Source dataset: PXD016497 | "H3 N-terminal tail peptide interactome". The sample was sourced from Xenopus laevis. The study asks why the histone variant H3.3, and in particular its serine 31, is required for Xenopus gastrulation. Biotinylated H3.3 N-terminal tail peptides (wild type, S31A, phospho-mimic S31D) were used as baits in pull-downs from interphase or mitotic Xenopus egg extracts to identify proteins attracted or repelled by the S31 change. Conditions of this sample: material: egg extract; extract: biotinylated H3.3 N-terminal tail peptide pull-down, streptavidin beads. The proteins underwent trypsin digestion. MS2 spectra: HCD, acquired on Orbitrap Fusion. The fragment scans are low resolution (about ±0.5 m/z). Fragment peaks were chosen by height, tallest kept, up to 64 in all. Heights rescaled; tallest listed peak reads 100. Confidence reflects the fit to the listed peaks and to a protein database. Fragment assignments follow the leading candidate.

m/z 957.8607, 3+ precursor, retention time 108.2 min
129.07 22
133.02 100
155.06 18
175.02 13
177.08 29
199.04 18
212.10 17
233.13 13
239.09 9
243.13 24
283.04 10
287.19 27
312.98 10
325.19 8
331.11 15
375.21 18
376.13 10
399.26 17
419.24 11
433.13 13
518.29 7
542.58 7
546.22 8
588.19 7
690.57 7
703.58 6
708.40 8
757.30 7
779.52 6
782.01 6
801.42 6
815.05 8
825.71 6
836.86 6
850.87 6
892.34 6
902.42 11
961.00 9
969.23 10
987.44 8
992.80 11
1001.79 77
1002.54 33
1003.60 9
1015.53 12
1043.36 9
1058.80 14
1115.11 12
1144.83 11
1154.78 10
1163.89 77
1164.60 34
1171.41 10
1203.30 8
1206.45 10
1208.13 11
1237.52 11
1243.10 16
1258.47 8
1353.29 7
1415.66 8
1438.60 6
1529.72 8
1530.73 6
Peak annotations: 175.02 y1 +R, 801.42 y7, 902.42 y8 +T, 1015.53 y9 +L, 708.40 y13^2, 1529.72 y14 +D, 815.05 y15^2 +V, 1001.79 y18^2 +PYL, 1115.11 y20^2 +NL, 1163.89 y21^2 +P, 1237.52 y22^2 +F, 399.26 b4, 546.22 b5 +F, 757.30 b7 +PN, 1154.78 y21-H2O^2, 518.29 a5, 1530.73 y14+i
Plausible peptides:
1) LGLDFPNLPYLVDGDVKLTQSNAILR | 99%
Mods: none
Elemental formula: C131H211N33O39
Intensity explained: 31%
Measured neutral mass: 2870.560 Da
Order not shown by the fragments: L1-D4, P9-L11, G14-K17, Q20-L25